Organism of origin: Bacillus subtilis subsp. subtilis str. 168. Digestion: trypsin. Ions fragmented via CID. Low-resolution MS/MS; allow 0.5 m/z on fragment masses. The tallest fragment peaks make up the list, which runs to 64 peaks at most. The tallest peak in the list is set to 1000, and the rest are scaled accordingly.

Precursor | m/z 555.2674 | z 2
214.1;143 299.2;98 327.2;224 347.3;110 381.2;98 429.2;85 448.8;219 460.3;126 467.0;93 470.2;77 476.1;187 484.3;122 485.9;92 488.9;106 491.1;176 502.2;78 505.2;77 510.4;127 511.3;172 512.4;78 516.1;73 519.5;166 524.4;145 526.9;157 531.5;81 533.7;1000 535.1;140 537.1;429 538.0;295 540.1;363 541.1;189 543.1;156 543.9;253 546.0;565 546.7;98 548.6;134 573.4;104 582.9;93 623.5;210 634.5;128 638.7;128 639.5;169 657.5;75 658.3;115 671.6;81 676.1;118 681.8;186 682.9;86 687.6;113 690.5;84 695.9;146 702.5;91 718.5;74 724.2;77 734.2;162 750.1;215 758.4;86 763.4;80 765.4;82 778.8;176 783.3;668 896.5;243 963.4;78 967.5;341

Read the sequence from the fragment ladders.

Taking the precursor at m/z 555.2674 with its charge of 2+, we get a neutral mass of 1108.520 Da.

y series, C-terminal end first, starting from the mass of water plus a proton (19.018):
y? 347.3: +328.3 = an unread stretch
y? 476.1: +128.8 = E
y? 623.5: +147.4 = F
y? 783.3: +159.8 = C(+57.02)
y? 896.5: +113.2 = L/I
y? 967.5: +71.0 = A
Spacing between the final y ion and MH+: 142.0 = possibly A + A

Reading from the N-terminal end, the b series starts at a proton (1.007):
b2 214.1: +213.1 = a gap consistent with G + R, or N + V
b3 327.2: +113.1 = L/I
b5 634.5: +307.3 = a gap consistent with C(+57.02) + F, or C(+57.02) + M(+15.99)
b6 763.4: +128.9 = E
b8 963.4: +200.0 = a gap consistent with A + E, or L/I + S, or T + V
Delta mass, final b ion to full peptide (MH+ minus water): 128.1 = K/Q

The steps fix [142.0]ALC[Carbamidomethyl]FE[200.0](K/Q), where a mass stands for residues that they leave open. L = Leu or Ile.

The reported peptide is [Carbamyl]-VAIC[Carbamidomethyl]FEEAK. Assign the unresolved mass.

142.0 Da is [Carbamyl]-V, whose residues add up to 142.074.
200.0 Da is EA, whose residues add up to 200.080.
The whole peptide comes to 1108.522 Da, against 1108.520 measured.

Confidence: 85%
Peak labels: 783.3 y6; 546.0 precursor-H2O++; 967.5 y8; 896.5 y7; 327.2 b3; 448.8 y7++; 623.5 y5; 476.1 y4; 214.1 b2; 634.5 b5; 484.3 y8++; 347.3 y3; 299.2 a3; 765.4 y6-H2O; 763.4 b6; 963.4 b8; 470.2 b4-NH3